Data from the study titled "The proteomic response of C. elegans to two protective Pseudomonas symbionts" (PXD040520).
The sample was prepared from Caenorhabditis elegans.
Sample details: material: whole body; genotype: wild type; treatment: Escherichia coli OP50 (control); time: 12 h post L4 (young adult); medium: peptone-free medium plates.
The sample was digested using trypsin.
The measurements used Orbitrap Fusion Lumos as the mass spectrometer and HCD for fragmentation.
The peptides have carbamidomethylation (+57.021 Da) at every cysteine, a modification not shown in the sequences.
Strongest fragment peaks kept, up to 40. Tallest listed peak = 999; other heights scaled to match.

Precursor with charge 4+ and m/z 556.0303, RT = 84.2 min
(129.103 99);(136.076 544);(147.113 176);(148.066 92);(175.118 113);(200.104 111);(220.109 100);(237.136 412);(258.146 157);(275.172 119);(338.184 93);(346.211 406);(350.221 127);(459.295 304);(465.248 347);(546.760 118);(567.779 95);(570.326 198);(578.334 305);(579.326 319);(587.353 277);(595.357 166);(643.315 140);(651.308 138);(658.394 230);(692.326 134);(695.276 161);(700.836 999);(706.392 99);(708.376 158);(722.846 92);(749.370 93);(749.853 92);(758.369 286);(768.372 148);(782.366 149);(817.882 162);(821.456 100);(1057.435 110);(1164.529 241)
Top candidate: VHLDIQAGDHAQDYAQIAQK, 99%
Formula: C96H149N29O32 | Monoisotopic mass: 2220.0923 Da | Precursor error: -0.1 ppm | Share of listed intensity explained: 75% | Cleavages seen: 14 of 19 | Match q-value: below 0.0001 | Organism: Caenorhabditis elegans | Order taken from the database: V1-H2, G8-Q12
Ions assigned: 147.11 y1 +K; 275.17 y2 +Q; 346.21 y3 +A; 459.30 y4 +I; 587.35 y5 +Q; 658.39 y6 +A; 821.46 y7 +Y; 722.85 y13 2+; 758.37 y14 2+ +A; 237.14 b2 +VH; 350.22 b3 +L; 465.25 b4 +D; 578.33 b5 +I; 706.39 b6 +Q; 643.32 b12 2+; 700.84 b13 2+ +D; 782.37 b14 2+ +Y; 817.88 b15 2+ +A; 129.10 y1-H2O; 258.15 y2-NH3; 570.33 y5-NH3; 749.37 y14-H2O 2+; 749.85 y14-NH3 2+; 692.33 b13-NH3 2+; 200.10 int(QA); 136.08 imm Y